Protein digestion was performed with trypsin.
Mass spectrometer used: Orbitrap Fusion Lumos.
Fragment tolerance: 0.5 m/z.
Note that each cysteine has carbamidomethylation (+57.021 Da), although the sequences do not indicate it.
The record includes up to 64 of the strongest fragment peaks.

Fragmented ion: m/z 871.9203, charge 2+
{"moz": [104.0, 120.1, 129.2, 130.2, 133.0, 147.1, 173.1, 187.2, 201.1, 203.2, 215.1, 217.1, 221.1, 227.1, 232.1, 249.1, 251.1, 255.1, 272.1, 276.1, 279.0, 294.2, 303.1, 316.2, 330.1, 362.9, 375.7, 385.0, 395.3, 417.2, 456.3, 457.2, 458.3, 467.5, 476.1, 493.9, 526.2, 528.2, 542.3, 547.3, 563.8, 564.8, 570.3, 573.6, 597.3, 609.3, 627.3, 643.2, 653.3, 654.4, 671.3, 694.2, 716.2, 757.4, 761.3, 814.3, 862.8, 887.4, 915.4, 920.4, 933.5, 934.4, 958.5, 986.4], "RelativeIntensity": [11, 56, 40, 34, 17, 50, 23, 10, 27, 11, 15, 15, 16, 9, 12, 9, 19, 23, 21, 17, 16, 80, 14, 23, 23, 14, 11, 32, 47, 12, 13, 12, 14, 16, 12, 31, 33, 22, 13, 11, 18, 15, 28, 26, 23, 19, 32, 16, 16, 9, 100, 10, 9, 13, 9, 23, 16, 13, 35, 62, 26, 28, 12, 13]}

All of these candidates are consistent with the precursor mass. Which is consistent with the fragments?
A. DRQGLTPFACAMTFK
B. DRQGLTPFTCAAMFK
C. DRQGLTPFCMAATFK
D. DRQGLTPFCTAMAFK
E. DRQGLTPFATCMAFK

Answer: A
Matches among the b and y ions: 18 for A, 10 for B, 11 for C, 10 for D and 13 for E.

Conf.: 0.99
Peak identities: 104.0 (immonium M) | 120.1 (immonium F) | 129.2 (y1-H2O) | 147.1 (y1) | 255.1 (b2-NH3) | 272.1 (b2) | 276.1 (y2-H2O) | 294.2 (y2) | 385.0 (b7^2+) | 395.3 (y3) | 457.2 (b4) | 493.9 (b9^2+) | 526.2 (y4) | 542.3 (a5) | 570.3 (b5) | 597.3 (y5) | 643.2 (a6) | 653.3 (b6-H2O) | 654.4 (b6-H2O isotope) | 671.3 (b6) | 757.4 (y6) | 862.8 (prec-H2O^2+) | 887.4 (a8) | 915.4 (b8) | 958.5 (a9 or y8-NH3)